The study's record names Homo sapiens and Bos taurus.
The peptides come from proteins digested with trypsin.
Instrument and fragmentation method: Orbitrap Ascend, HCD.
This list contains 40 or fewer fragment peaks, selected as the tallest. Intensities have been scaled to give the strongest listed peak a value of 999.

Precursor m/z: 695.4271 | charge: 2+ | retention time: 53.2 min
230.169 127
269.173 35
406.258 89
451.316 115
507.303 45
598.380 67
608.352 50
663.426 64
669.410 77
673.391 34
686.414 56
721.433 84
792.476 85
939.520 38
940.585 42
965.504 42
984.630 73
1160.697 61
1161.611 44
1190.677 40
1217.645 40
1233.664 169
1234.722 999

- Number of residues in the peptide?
  The peptide is 7 residues long.

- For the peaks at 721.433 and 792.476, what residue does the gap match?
  The gap is 71.043, which matches alanine (A), residue mass 71.037.

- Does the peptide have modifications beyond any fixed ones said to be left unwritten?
  Yes. Modification(s): a TMTpro tag on the N-terminus and a TMTpro tag on K7.

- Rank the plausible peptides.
  (+304.21)-TTTLAFK(+304.21) (prob. 99%)

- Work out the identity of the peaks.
  b1 at 406.258 | y1 at 451.316 | b2 at 507.303 | y2 at 598.380 | b3 at 608.352 | y3 at 669.410 | precursor-H2O 2+ at 686.414 | b4 at 721.433 | b5 at 792.476

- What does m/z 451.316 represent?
  It is y1 at m/z 451.316: the last residue (K), charge 1+.